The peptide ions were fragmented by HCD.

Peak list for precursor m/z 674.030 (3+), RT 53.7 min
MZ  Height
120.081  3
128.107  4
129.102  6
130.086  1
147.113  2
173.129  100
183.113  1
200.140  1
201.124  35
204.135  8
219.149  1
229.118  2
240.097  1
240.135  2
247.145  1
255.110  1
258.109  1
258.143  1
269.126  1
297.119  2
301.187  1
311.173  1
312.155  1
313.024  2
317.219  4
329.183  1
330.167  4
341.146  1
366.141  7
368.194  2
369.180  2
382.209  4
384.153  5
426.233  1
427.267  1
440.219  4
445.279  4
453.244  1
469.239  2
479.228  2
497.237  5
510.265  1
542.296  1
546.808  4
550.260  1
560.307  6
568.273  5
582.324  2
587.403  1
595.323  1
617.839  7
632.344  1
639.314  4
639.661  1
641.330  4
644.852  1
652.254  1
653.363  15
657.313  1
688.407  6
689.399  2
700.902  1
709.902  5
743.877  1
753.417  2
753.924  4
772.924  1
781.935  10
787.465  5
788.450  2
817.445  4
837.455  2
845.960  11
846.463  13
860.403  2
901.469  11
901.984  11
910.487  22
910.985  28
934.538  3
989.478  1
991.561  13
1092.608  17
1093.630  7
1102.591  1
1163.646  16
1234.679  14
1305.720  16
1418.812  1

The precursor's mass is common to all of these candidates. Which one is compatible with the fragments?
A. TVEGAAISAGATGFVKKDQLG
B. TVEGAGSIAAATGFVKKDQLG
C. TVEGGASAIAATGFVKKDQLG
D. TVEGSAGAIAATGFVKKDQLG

Option B. For the b and y ions, the match counts are 15 for A, 22 for B, 19 for C and 18 for D.

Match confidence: 0.98
Annotation: a(2) = 173.129 | b(2) = 201.124 | y(19) 2+ M+1 = 910.985 | y(19) 2+ = 910.487 | y(10) = 1092.608 | y(11) = 1163.646 | y(13) = 1305.720 | y(13) 2+ = 653.363 | y(12) = 1234.679 | y(18) 2+ M+1 = 846.463 | y(9) = 991.561 | y(19)-NH3 2+ = 901.984 | y(18) 2+ = 845.960 | y(19)-H2O 2+ = 901.469 | y(16) 2+ = 781.935 | y(12) 2+ = 617.839 | y(6) = 688.407 | y(5) = 560.307 | y(7) = 787.465 | b(6)-H2O = 497.237 | y(14) 2+ = 709.902 | y(10) 2+ = 546.808 | b(3) = 330.167 | b(5)-H2O = 440.219 | y(17) 2+ = 817.445 | y(8) = 934.538 | imm F = 120.081 | y(11) 2+ = 582.324 | y(15) 2+ = 753.417 | VE internal = 229.118 | y(18)-NH3 2+ = 837.455 | GSI-H2O internal = 240.135 | b(4)-H2O = 369.180 | y(5)-H2O = 542.296 | y(16)-H2O 2+ = 772.924 | y(14) = 1418.812 | FV-CO internal = 219.149 | b(2)-H2O = 183.113 | EGA-H2O internal = 240.097 | y(13)-NH3 2+ = 644.852 | y(14)-H2O 2+ = 700.902 | FV internal = 247.145 | b(3)-H2O = 312.155 | AGSI internal = 329.183 | GSI internal = 258.143 | EGA internal = 258.109